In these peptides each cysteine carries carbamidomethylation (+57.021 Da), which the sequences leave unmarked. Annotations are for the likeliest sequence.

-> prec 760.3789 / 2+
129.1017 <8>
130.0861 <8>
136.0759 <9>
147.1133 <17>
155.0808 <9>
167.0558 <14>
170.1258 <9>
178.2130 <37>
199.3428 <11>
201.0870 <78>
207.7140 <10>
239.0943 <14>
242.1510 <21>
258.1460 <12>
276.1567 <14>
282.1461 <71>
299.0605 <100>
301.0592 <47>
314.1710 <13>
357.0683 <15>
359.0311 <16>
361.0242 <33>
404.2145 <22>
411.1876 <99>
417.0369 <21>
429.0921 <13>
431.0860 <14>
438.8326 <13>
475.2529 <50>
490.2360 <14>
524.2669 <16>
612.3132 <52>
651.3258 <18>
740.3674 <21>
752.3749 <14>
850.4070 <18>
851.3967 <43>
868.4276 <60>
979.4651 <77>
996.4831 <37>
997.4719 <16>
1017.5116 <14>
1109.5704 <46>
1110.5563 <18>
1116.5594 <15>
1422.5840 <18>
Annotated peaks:
- 129.1017: y1-18
- 130.0861: y1-17
- 147.1133: y1
- 201.0870: int AE
- 242.1510: int LQ
- 258.1460: y2-18
- 276.1567: y2
- 282.1461: b3
- 314.1710: int AEL
- 404.2145: y3
- 411.1876: b4
- 475.2529: y4
- 490.2360: y8-17^2+
- 524.2669: b5
- 612.3132: y5
- 740.3674: y6
- 850.4070: y7-18
- 851.3967: y7-17
- 868.4276: y7
- 979.4651: y8-17
- 996.4831: y8
- 1109.5704: y9
- 1116.5594: b10
Candidate sequences: {"(-17.03)-QVAELQQQHAQEK": "almost certain"}
Mods: cyclisation to pyroglutamate on the N-terminus | Share of listed intensity explained: 63% | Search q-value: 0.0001 | Protein match: Huntington interacting protein related 1 isoform X1 (LOC113501983, A0A7E5WEL9) | Location: 612-624 | Protein's organism: Trichoplusia ni | Observed mass: 1518.743 Da | Residues whose order the peaks leave open: Q1-A3

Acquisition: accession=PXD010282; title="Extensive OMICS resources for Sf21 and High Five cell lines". The study's record names Spodoptera frugiperda and Trichoplusia ni. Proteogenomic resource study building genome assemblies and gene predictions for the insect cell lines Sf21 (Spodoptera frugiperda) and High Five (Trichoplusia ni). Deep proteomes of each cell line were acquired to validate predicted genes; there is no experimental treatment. Experimental condition: strain: High Five; material: cells; extract: tryptic peptides, high pH reversed-phase prefractionated; method: MaxQuant Andromeda peak list, HCD FTMS. Proteins were cut into peptides with trypsin. The peak lists were processed by MaxQuant, which moves fragments of known charge to their 1+ m/z.